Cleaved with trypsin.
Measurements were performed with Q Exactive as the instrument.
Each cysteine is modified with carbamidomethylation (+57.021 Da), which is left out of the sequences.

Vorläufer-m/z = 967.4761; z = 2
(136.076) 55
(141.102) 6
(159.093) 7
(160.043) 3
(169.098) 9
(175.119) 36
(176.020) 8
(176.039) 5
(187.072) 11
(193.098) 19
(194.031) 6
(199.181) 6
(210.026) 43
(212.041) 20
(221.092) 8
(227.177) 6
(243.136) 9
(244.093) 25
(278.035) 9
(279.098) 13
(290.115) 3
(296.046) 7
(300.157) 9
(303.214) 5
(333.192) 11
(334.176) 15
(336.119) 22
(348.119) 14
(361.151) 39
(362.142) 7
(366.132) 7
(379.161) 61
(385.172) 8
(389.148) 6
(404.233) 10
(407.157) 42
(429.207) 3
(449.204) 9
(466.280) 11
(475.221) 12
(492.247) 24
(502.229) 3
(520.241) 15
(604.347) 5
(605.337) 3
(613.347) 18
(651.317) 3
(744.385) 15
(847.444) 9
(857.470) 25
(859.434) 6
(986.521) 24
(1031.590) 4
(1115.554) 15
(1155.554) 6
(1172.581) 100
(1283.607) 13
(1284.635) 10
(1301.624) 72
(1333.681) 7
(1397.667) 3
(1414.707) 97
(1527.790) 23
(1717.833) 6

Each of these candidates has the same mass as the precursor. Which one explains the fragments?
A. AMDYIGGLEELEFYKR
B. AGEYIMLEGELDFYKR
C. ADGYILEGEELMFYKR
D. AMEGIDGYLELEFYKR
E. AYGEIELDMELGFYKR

Choose C, ADGYILEGEELMFYKR.

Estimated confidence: secure, 99%
Interpreted peaks:
175.119 → y1
303.214 → y2
466.280 → y3
613.347 → y4
744.385 → y5
857.470 → y6
986.521 → y7
1115.554 → y8
1172.581 → y9
1301.624 → y10
651.317 → y10^2
1414.707 → y11
1527.790 → y12
187.072 → b2
244.093 → b3
407.157 → b4
520.241 → b5
1155.554 → y9-NH3
1283.607 → y10-H2O
1397.667 → y11-NH3
389.148 → b4-H2O
502.229 → b5-H2O
379.161 → a4
492.247 → a5
193.098 → int GY-CO
199.181 → int IL-CO
221.092 → int GY
227.177 → int IL
243.136 → int LE
300.157 → int LEG
334.176 → int GYI
336.119 → int DGY
449.204 → int DGYI
136.076 → imm Y